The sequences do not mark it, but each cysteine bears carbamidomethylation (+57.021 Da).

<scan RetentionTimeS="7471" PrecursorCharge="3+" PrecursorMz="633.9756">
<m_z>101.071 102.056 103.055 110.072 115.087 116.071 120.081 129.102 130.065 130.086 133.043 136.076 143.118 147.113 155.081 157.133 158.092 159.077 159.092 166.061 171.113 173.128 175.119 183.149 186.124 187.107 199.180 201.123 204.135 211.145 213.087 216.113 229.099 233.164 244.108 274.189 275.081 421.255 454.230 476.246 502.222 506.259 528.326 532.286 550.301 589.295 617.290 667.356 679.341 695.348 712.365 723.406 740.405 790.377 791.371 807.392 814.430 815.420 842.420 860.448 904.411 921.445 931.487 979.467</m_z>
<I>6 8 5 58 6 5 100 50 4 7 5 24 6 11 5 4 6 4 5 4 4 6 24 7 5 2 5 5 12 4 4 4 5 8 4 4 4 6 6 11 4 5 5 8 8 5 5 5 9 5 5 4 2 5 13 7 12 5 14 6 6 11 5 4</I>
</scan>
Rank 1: FLDRYFHNQEEFVR
Confidence: 99%
Precursor error: -0.7 ppm
Explained intensity: 55%
Cleavages seen: 10 of 13
Order not shown by the fragments: F1-R4
Annotated peaks:
101.07: immonium Q
102.06: immonium E
110.07: immonium H
120.08: immonium F
136.08: immonium Y
158.09: y1-NH3
175.12: y1
233.16: a2
274.19: y2
421.26: y3
532.29: b4
550.30: y4
667.36: a5
679.34: y5
695.35: b5
790.38: y6-NH3
807.39: y6
814.43: a6
842.42: b6
904.41: y7-NH3
921.45: y7
979.47: b7

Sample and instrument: Sample species: Homo sapiens. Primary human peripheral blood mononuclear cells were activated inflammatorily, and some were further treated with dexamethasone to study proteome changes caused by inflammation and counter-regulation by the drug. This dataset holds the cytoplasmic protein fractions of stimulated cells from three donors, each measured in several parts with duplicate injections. Recorded for this sample: material: peripheral blood mononuclear cells; treatment: inflammatory stimulation; extract: cytoplasmic protein fraction; method: Q Exactive, shotgun LC-MS/MS. Peptide fragmentation: HCD.